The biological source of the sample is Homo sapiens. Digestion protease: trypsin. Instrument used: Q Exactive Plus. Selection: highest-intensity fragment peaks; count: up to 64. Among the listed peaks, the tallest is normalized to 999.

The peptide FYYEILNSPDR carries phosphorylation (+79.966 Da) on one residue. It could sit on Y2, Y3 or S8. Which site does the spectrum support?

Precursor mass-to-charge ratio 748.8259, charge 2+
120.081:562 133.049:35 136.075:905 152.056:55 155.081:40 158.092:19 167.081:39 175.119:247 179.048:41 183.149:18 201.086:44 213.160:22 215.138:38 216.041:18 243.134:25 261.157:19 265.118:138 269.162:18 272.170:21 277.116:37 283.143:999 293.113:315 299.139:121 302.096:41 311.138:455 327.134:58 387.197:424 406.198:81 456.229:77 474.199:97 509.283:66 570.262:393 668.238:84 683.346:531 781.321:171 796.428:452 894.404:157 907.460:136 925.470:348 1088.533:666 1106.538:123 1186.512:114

Site assignment: S8 (FYYEILNS[+79.9663]PDR). On the basis of b3 at 474.199, y6 at 781.321 and y7 at 894.404, the site that fits is S8, not Y3. The observation of b2 at 311.138, y6 at 781.321 and y7 at 894.404 is consistent with S8 and inconsistent with Y2.

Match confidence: very strong
What each peak is: 283.143 [a2], 136.075 [immonium Y], 1088.533 [y9-H3PO4], 120.081 [immonium F], 683.346 [y6-H3PO4], 311.138 [b2], 796.428 [y7-H3PO4], 387.197 [y3], 570.262 [y5-H3PO4], 925.470 [y8-H3PO4], 293.113 [int(YE)], 175.119 [y1], 781.321 [y6], 894.404 [y7], 265.118 [int(YE-CO)], 299.139 [int(YY-CO)], 1186.512 [y9], 474.199 [b3], 668.238 [y5], 406.198 [int(YEI)], 327.134 [int(YY)], 215.138 [int(EI-CO)], 243.134 [int(EI)], 158.092 [y1-NH3]